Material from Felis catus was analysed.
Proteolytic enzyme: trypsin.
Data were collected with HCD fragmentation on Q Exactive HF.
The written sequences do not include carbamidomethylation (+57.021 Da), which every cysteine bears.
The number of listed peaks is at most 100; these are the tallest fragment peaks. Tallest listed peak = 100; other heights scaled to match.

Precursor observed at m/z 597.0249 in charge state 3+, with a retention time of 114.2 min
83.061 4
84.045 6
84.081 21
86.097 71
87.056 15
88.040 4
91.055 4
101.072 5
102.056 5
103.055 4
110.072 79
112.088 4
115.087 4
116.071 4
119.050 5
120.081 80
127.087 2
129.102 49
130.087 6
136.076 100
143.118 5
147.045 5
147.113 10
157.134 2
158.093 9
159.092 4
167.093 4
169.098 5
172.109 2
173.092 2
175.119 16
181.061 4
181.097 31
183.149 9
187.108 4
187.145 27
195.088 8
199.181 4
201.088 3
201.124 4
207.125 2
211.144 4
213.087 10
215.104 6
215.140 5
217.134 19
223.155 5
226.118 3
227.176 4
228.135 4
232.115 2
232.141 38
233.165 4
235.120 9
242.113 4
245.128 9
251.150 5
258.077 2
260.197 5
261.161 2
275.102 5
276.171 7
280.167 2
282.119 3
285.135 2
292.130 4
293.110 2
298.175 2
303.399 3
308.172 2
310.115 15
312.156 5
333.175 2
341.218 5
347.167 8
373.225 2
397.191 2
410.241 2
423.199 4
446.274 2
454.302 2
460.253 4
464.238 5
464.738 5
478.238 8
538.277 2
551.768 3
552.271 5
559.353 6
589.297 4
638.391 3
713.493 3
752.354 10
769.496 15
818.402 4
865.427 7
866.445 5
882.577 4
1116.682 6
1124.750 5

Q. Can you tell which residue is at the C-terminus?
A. Arginine, symbol R.

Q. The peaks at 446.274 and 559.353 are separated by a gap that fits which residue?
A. The two peaks differ by 113.079; this matches leucine or isoleucine (L/I), residue mass 113.084.

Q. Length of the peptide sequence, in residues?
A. Residue count: 16.

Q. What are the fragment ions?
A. 175.119 = y1 +R; 276.171 = y2 +T; 446.274 = y4 +AV; 559.353 = y5 +I; 769.496 = y7 +PL; 882.577 = y8 +L; 1116.682 = y10 +PH; 215.140 = b2 +TI; 158.093 = y1-NH3; 187.145 = a2; 312.156 = int PDV; 86.097 = imm(L/I); 88.040 = imm(D); 110.072 = imm(H); 112.088 = imm(R-NH3); 120.081 = imm(F)

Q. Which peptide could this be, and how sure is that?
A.
1. TIPDVFPHLPLIAVTR	95%

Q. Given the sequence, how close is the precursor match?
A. The expected m/z is 597.0172, making the error +12.9 ppm.

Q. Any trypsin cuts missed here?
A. None.

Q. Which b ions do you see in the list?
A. b2.